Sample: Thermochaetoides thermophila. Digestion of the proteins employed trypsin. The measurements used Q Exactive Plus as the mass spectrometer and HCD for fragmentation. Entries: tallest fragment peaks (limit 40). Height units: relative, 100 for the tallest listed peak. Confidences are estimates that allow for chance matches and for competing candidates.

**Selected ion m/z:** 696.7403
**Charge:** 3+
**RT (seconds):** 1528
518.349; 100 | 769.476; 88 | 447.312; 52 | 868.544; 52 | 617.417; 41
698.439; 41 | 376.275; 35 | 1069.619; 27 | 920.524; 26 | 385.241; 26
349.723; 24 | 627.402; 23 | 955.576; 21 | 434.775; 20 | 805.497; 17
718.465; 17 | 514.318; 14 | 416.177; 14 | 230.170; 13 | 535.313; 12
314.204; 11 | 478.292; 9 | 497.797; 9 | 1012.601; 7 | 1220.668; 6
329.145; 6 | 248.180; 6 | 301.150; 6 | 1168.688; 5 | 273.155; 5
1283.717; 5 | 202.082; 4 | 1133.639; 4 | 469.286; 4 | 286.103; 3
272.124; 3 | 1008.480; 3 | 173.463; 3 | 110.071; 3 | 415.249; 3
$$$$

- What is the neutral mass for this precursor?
  2087.199 Da; that is (m/z − 1.00728) times 3.

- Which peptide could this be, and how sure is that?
  [TMT6plex]-GQVLAAVSGGVDSTVAAK[TMT6plex] [0.99]

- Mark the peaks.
  518.349 is y_3, 769.476 is b_6, 447.312 is y_2, 868.544 is b_7, 617.417 is y_4, 698.439 is b_5, 376.275 is y_1, 1069.619 is b_10, 920.524 is y_7, 627.402 is b_4, 955.576 is b_8, 805.497 is y_6, 718.465 is y_5, 514.318 is b_3, 230.170 is tag ion, 1012.601 is b_9, 1220.668 is y_11, 329.145 is internal GGVD, 301.150 is internal VSGG, 1168.688 is b_11, 1283.717 is b_12, 202.082 is internal SGG, 1133.639 is y_10, 272.124 is internal GVD, 415.249 is b_2

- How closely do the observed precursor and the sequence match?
  Using the theoretical m/z of 696.7403, one obtains an error of -0.1 ppm.

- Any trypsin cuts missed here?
  None were missed.

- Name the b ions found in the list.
  b2, b3, b4, b5, b6, b7, b8, b9, b10, b11 and b12.

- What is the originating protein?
  GMP synthase [glutamine-hydrolyzing] (CTHT_0036600, G0S7K1, Chaetomium thermophilum), residues 226 to 243.